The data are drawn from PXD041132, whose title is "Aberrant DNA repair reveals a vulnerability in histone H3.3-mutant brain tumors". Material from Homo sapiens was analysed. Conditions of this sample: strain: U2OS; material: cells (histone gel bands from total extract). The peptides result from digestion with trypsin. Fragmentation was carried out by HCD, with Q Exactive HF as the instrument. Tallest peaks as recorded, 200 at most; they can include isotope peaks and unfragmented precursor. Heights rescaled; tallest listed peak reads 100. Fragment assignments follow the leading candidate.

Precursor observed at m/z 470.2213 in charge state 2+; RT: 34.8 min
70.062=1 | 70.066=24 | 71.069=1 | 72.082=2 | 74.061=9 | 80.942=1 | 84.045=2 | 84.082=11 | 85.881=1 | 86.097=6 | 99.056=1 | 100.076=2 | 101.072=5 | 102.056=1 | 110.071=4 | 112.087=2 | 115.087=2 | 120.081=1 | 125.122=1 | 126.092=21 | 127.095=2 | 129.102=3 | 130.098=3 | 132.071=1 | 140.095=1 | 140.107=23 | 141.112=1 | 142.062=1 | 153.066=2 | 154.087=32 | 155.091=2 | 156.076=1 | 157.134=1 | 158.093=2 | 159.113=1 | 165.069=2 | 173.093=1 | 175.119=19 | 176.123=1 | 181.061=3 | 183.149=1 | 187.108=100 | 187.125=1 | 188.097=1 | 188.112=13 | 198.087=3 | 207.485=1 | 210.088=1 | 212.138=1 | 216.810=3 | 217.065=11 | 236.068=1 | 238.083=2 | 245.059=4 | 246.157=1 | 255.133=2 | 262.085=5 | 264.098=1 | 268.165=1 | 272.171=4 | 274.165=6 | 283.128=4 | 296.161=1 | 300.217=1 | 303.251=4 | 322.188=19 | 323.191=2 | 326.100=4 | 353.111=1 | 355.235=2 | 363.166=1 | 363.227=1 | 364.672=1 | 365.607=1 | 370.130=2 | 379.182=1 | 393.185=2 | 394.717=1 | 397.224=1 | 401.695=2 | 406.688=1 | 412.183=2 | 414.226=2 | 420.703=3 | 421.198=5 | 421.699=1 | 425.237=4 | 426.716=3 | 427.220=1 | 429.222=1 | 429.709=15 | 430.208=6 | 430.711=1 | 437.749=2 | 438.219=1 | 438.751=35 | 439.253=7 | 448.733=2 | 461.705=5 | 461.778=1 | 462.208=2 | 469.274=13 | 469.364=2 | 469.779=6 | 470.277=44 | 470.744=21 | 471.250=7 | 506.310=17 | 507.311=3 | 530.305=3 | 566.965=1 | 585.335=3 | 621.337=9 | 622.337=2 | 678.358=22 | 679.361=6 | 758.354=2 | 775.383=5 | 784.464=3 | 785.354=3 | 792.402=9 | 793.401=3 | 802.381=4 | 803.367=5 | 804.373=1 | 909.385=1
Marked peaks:
m/z 175.119: y1
m/z 322.188: y2
m/z 506.310: y3
m/z 621.337: y4
m/z 678.358: y5
m/z 792.402: y6
m/z 262.085: b2
m/z 158.093: y1-NH3
m/z 198.087: b2-CH4SO
m/z 245.059: b2-NH3
m/z 461.705: parent-NH3 2+
m/z 112.087: Imm-R-NH3
m/z 120.081: Imm-F
m/z 176.123: y1 isotope
m/z 323.191: y2 isotope
m/z 462.208: parent-NH3 2+ isotope
m/z 507.311: y3 isotope
m/z 622.337: y4 isotope
m/z 679.361: y5 isotope
m/z 793.401: y6 isotope
Peptide call: M(+15.99)NGDK(+56.03)FR, probability 90%
Modifications: oxidation on M1 and propionylation on K5; Molecular formula: C39H62N12O13S; Theoretical neutral mass: 938.4280 Da; Error: +0.0 ppm; Explained intensity: 19%; Cleavages seen: 6 of 6; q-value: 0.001; Precursor neutral mass: 938.428 Da; Order not shown by the fragments: none